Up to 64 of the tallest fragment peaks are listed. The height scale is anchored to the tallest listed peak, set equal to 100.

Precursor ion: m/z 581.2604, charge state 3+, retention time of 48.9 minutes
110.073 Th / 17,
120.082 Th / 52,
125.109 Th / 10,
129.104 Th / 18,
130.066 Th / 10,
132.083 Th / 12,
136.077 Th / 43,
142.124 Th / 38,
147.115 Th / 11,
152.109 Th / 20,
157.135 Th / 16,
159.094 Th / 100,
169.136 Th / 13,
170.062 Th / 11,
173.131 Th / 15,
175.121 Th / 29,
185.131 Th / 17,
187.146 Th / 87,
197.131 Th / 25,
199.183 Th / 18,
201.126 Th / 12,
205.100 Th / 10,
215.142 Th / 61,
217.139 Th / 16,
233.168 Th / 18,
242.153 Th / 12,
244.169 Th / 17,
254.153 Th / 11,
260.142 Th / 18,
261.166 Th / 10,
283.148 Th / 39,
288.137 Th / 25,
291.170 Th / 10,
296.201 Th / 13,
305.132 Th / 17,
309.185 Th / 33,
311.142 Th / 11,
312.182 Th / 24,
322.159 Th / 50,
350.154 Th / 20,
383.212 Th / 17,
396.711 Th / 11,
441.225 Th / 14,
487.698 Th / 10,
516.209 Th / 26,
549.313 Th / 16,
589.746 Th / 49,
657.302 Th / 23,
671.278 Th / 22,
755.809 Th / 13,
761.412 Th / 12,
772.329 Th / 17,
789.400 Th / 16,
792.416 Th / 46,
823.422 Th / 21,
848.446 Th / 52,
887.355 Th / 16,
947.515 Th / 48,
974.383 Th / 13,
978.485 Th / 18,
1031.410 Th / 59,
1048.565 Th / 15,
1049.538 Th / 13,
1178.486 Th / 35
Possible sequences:
- LTWYFGSDDSEEHR [firm, 99%]
Cleavages seen: 11 of 13 | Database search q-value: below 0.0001 | Neutral mass: 1740.759 Da | Residues whose order the peaks leave open: L1-T2, S10-E11
Peak annotations:
  159.094 imm. W
  187.146 a2
  215.142 b2
  1031.410 y9
  120.082 imm. F
  322.159 internal WY-CO
  589.746 y10²⁺
  136.077 imm. Y
  283.148 internal YF-CO
  1178.486 y10
  175.121 y1
  516.209 y9²⁺
  288.137 internal TW
  197.131 b2-H2O
  312.182 y2
  657.302 y5
  671.278 y11²⁺
  350.154 internal WY
  260.142 internal TW-CO
  383.212 b3-H2O
  772.329 y6
  110.073 imm. H
  887.355 y7
  441.225 y3
  974.383 y8
  755.809 y12-NH3²⁺
  311.142 internal YF
  487.698 y8²⁺
  205.100 internal FG
Likely co-fragmented peptide: LTVSDLELSGK, 2+, precursor 581.33. Ions: y1 147.115, y3 291.170, y7 761.412, y8 848.446, y9 947.515, y10 1048.565

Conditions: Recorded for this sample: material: bacterial cells; medium: meat simulation medium; time: exponential growth phase. Enzyme used for proteolysis: trypsin. The mass spectrometer used was Q Exactive HF-X, with HCD as the fragmentation method.